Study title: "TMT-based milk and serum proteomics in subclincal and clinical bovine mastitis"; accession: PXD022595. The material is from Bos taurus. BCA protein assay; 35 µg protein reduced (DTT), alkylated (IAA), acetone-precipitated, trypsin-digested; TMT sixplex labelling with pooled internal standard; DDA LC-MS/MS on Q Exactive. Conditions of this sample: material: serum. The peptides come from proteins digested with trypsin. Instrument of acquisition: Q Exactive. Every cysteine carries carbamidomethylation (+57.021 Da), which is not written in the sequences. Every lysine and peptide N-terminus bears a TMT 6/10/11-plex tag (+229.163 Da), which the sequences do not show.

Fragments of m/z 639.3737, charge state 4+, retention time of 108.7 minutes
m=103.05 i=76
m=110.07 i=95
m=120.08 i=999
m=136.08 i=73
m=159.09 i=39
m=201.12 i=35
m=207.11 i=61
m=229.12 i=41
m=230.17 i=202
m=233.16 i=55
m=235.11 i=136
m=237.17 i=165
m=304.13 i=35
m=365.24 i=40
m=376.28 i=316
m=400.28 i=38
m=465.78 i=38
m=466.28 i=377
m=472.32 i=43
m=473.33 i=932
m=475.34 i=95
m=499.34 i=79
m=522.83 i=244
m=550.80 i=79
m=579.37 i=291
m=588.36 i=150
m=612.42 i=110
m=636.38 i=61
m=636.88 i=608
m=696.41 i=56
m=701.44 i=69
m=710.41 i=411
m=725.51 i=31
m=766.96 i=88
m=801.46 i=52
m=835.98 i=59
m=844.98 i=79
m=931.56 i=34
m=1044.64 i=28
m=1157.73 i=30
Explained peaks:
ion	m/z
y1	376.28
y2	473.33
y2^2	237.17
y3	588.36
y4	701.44
b5	931.56
b5^2	466.28
b6	1044.64
b6^2	522.83
b7	1157.73
b7^2	579.37
b8^2	636.88
b9^2	710.41
b10^2	766.96
b11-H2O^2	801.46
b12-H2O^2	844.98
int. LS	201.12
int. SF-CO	207.11
int. DL	229.12
int. SF	235.11
imm. F	120.08
intact tag	230.17
Peptide: KAGTDLLN(+0.98)FLSSFIDPK
Reliability: very strong
Modifications: deamidation on N8
Chemical formula: C110[13C]12H195N22[15N]3O33
Calculated mass: 2553.4663 Da
Precursor error: -0.2 ppm
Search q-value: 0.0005
Residues whose order the peaks leave open: K1-D5, S11-F13